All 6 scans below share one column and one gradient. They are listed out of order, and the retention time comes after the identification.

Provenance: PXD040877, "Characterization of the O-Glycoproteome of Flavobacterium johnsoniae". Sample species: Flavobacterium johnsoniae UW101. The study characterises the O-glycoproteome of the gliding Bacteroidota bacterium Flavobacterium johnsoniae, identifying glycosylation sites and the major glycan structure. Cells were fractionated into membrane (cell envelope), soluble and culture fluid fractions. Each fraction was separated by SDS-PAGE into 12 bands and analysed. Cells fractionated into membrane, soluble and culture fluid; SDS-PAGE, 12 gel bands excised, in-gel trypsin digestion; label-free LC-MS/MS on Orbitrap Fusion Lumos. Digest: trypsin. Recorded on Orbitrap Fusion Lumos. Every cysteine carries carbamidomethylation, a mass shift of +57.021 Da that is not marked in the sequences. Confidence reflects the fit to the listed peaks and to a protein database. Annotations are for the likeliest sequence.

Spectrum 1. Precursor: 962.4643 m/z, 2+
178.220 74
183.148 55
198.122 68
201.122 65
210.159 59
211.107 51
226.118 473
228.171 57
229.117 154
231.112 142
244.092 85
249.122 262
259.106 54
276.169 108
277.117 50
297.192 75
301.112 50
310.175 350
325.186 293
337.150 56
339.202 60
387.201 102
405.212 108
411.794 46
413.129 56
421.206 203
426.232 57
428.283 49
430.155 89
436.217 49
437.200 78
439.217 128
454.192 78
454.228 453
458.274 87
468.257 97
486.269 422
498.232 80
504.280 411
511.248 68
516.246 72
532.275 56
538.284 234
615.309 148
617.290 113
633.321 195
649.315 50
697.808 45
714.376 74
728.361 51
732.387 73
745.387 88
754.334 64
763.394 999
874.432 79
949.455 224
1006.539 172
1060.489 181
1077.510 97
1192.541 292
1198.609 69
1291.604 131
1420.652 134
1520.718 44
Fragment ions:
310.175	y2 +YK
439.217	y3 +E
538.284	y4 +V
763.394	y6 +PQ
949.455	y8 +GE
1077.510	y9 +Q
1192.541	y10 +N[Deamidated]
1291.604	y11 +V
1420.652	y12 +E
277.117	b2 +EF
405.212	b3 +K
504.280	b4 +V
633.321	b5 +E
732.387	b6 +V
421.206	y3-H2O
649.315	y5-NH3
745.387	y6-H2O
874.432	y7-H2O
1060.489	y9-NH3
259.106	b2-H2O
387.201	b3-H2O
486.269	b4-H2O
615.309	b5-H2O
714.376	b6-H2O
249.122	a2
198.122	internal PQ-CO
201.122	internal VE-CO
211.107	internal VE-H2O
226.118	internal PQ
228.171	internal KV
229.117	internal VE
244.092	internal N[Deamidated]Q
276.169	internal FK
301.112	internal N[Deamidated]QG
325.186	internal PQV
430.155	internal N[Deamidated]QGE
454.228	internal EPQV
617.290	internal PQVEY
Peptide call: EFKVEVN[Deamidated]QGEPQVEYK (very high, 98%)
Recorded at 31.5 min

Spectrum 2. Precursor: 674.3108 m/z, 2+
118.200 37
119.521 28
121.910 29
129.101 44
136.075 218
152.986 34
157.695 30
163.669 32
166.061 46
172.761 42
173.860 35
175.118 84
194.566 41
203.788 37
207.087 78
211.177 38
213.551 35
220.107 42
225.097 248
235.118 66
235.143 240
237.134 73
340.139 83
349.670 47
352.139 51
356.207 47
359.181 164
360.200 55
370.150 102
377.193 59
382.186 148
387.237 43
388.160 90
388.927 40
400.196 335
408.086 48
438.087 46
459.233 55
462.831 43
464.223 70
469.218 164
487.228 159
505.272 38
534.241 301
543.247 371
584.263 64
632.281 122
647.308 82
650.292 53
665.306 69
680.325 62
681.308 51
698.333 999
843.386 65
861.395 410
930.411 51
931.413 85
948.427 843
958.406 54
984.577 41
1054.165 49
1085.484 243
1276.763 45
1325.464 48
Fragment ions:
175.118	y1 +R
377.193	y2 +W[Oxidation]
464.223	y3 +S
698.333	y5 +PH
349.670	y5++
861.395	y6 +Y
948.427	y7 +S
1085.484	y8 +H
543.247	y8++
400.196	b3 +YVH
487.228	b4 +S
650.292	b5 +Y
359.181	y2-H2O
680.325	y5-H2O
681.308	y5-NH3
843.386	y6-H2O
930.411	y7-H2O
534.241	y8-H2O++
382.186	b3-H2O
469.218	b4-H2O
632.281	b5-H2O
235.143	a2
459.233	a4
665.306	precursor-H2O++
207.087	internal HS-H2O
225.097	internal HS
235.118	internal PH
237.134	internal VH
370.150	internal HSY-H2O
388.160	internal HSY
136.075	imm(Y)
Peptide call: YVHSYPHSW[Oxidation]R (high, 90%)
Recorded at 19.9 min

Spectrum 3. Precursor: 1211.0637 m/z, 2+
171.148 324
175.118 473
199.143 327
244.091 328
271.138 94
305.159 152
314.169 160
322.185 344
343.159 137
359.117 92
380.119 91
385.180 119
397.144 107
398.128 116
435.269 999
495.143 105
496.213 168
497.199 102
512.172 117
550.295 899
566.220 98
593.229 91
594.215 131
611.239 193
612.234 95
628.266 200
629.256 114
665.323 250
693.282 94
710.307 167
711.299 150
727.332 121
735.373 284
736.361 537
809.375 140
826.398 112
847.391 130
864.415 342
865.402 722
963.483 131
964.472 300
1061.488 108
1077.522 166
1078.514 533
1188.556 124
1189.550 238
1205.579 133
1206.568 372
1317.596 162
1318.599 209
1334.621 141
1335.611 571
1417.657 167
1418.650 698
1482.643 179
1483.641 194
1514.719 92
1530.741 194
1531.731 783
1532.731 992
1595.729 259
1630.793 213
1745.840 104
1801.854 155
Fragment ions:
175.118	y1 +R
322.185	y2 +F
435.269	y3 +I
550.295	y4 +D
665.323	y5 +N[Deamidated]
736.361	y6 +A
865.402	y7 +E
964.472	y8 +V
1078.514	y9 +N
1206.568	y10 +Q
1335.611	y11 +E
1482.643	y12 +M[Oxidation]
1595.729	y13 +L
199.143	b2 +VV
314.169	b3 +D
727.332	b7
826.398	b8 +V
305.159	y2-NH3
847.391	y7-H2O
1061.488	y9-NH3
1188.556	y10-H2O
1189.550	y10-NH3
1317.596	y11-H2O
1418.650	y12-CH4SO
1531.731	y13-CH4SO
1630.793	y14-CH4SO
1801.854	y16-CH4SO
710.307	b7-NH3
809.375	b8-NH3
171.148	a2
244.091	internal DQ
271.138	internal GNV
343.159	internal VDQ
385.180	internal NGNV
1318.599	y11-H2O isotope
1483.641	y12 isotope
1532.731	y13-CH4SO isotope
Peptide call: VVDQNGNVLM[Oxidation]EQNVEAN[Deamidated]DIFR (very high, 99%)
Recorded at 37.7 min

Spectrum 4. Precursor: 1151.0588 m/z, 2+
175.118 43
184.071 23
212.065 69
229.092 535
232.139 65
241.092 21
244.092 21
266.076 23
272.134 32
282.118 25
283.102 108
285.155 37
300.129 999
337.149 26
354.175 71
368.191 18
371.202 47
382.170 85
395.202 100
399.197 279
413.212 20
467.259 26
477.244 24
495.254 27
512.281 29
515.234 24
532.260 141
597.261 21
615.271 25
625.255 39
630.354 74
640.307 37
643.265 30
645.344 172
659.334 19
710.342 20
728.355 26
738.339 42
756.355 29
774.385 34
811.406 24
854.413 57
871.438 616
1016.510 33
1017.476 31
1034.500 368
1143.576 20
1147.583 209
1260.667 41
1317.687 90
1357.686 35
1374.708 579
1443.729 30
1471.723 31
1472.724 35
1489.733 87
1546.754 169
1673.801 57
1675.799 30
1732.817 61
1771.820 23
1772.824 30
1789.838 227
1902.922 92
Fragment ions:
175.118	y1 +R
232.139	y2 +G
395.202	y3 +Y
532.260	y4 +H
645.344	y5 +L
774.385	y6 +E
871.438	y7 +P
1034.500	y8 +Y
1147.583	y9 +I
1260.667	y10 +I
1317.687	y11 +G
1374.708	y12 +G
1489.733	y13 +N[Deamidated]
1546.754	y14 +G
1675.799	y15 +E
1732.817	y16 +G
1789.838	y17 +G
1902.922	y18 +I
229.092	b2 +NN
300.129	b3 +A
399.197	b4 +V
512.281	b5 +I
515.234	y4-NH3
854.413	y7-NH3
1017.476	y8-NH3
1357.686	y12-NH3
1471.723	y13-H2O
1771.820	y17-H2O
1772.824	y17-NH3
212.065	b2-NH3
282.118	b3-H2O
283.102	b3-NH3
382.170	b4-NH3
495.254	b5-NH3
738.339	b8-NH3
272.134	a3
371.202	a4
244.092	internal GGE
285.155	internal NAV
477.244	internal PELH
640.307	internal PELHY
1472.724	y13-H2O isotope
Peptide call: NNAVIGGEGN[Deamidated]GGIIYPELHYGR (very high, 99%)
Recorded at 36.1 min

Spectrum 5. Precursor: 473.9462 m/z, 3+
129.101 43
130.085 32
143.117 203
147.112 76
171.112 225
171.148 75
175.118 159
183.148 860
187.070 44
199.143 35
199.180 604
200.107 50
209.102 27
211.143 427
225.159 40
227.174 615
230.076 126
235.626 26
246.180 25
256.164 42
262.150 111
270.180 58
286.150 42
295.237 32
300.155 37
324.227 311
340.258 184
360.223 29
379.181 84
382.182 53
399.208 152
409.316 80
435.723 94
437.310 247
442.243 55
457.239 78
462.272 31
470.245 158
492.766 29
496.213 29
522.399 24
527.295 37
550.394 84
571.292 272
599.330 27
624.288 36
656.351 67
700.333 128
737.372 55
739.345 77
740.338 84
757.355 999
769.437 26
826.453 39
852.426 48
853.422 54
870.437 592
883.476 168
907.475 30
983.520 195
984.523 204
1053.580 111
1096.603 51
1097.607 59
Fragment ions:
175.118	y1 +R
262.150	y2 +S
399.208	y3 +H
200.107	y3++
470.245	y4 +A
235.626	y4++
571.292	y5 +T
286.150	y5++
700.333	y6 +E
757.355	y7 +G
379.181	y7++
870.437	y8 +I
435.723	y8++
983.520	y9 +I
1096.603	y10 +L
211.143	b2 +PI
324.227	b3 +L
437.310	b4 +L
550.394	b5 +I
382.182	y3-NH3
739.345	y7-H2O
852.426	y8-H2O
183.148	a2
409.316	a4
522.399	a5
143.117	internal IG-CO
171.112	internal IG
187.070	internal GE
199.180	internal IL-CO
209.102	internal AH
227.174	internal IL
300.155	internal IGE
340.258	internal ILL
984.523	y9 isotope
1097.607	y10 isotope
Peptide call: PILLIIGETAHSR (very high, 99%)
Recorded at 33.9 min

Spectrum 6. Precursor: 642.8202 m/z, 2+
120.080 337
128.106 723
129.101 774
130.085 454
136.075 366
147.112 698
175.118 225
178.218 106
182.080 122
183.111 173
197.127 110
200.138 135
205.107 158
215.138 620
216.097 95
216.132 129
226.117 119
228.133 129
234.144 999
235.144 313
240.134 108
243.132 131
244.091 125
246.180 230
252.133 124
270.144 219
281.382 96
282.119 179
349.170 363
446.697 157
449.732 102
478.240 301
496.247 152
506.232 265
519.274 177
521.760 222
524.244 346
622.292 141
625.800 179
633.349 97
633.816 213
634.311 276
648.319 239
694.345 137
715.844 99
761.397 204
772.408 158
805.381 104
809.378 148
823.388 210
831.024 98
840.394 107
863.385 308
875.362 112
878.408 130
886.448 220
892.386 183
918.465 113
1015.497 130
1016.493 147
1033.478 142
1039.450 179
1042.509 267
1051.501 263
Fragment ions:
147.112	y1 +K
234.144	y2 +S
349.170	y3 +N[Deamidated]
519.274	y5 +GI
648.319	y6 +E
761.397	y7 +I
449.732	y8++ +H
478.240	y9++ +G
1042.509	y10 +S
521.760	y10++
243.132	b2 +EI
524.244	b5 +SGH
823.388	b8 +IEG
1051.501	b10 +IN[Deamidated]
129.101	y1-H2O
130.085	y1-NH3
216.132	y2-H2O
506.232	b5-H2O
805.381	b8-H2O
918.465	b9-H2O
1033.478	b10-H2O
215.138	a2
496.247	a5
633.816	precursor-H2O++
634.311	precursor-NH3++
282.119	internal SGH
Peptide call: EISGHIEGIN[Deamidated]SK (very high, 99%)
Recorded at 24.5 min